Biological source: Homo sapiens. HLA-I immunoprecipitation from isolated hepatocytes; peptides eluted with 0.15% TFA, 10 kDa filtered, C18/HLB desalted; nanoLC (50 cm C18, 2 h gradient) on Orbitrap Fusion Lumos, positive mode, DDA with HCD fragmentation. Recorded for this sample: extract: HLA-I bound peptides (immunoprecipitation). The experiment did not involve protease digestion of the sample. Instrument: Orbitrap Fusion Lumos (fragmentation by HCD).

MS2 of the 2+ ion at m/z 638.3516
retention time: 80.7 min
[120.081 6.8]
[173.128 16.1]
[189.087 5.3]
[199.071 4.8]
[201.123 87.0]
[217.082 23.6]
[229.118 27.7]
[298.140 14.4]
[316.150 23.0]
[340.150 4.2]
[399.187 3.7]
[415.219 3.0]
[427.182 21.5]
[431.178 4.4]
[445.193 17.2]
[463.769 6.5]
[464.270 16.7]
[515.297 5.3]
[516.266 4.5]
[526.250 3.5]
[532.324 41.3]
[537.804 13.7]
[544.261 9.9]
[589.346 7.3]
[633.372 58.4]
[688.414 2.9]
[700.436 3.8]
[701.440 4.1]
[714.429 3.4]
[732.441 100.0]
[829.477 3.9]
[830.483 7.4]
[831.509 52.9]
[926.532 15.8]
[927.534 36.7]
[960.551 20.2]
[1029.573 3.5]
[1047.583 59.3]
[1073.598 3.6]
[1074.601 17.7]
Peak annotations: 732.441 y6 | 201.123 a2 | 1047.583 y9 | 633.372 y5 | 831.509 y7 | 532.324 y4 | 229.118 b2 | 217.082 SE internal | 316.150 b3 | 427.182 b4-H2O | 960.551 y8 | 445.193 b4 | 298.140 b3-H2O | 544.261 b5 | 120.081 Imm-F | 189.087 SE-CO internal | 515.297 y4-NH3 | 199.071 SE-H2O internal | 516.266 a5 | 1029.573 y9-H2O | 526.250 b5-H2O | 714.429 y6-H2O | 415.219 SEVV internal
Possible peptides:
#1 DISEVVTPRFL, confident
Molecular formula: C58H94N14O18
Calculated mass: 1274.6871 Da
Precursor mass error: +1.2 ppm
Bond coverage: 6 of 10
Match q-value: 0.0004
Neutral mass: 1274.689 Da